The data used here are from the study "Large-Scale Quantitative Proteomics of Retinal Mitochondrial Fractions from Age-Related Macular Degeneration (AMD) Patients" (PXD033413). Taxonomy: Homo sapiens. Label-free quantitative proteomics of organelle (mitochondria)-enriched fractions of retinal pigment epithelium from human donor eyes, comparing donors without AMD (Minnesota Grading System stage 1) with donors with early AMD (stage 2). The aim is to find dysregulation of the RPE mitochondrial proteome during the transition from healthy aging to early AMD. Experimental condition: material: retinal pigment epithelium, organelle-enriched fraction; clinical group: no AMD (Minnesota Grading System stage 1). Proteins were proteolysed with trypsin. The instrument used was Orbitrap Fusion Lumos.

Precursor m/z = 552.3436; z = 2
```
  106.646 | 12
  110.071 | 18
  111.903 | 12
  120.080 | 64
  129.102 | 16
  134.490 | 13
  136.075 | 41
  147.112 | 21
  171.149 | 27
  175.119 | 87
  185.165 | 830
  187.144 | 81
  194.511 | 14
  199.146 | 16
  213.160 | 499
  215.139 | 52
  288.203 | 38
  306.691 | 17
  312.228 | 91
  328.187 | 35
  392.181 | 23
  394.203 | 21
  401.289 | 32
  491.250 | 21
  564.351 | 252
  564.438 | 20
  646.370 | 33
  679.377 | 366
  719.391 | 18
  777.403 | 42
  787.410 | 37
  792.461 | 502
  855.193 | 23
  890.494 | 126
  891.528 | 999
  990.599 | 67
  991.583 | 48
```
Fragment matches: y1 at 175.119; y2 at 288.203; y3 at 401.289; y4 at 564.351; y5 at 679.377; y6 at 792.461; y7 at 891.528; y8 at 990.599; b2 at 213.160; b3 at 312.228; a2 at 185.165; int(VV-CO) at 171.149; int(VV) at 199.146; int(VLD) at 328.187; int(LDY) at 392.181; int(VLDY) at 491.250; imm. Y at 136.075
Possible sequences: {"LVVLDYIIR": "99%"}
Molecular formula: C53H90N12O13
Precursor mass error: -2.2 ppm
Protein match: Phosphatidylinositol 4-kinase type 2-alpha (PI4K2A, Q9BTU6)
Precursor neutral mass: 1102.673 Da
Residues whose order the peaks leave open: none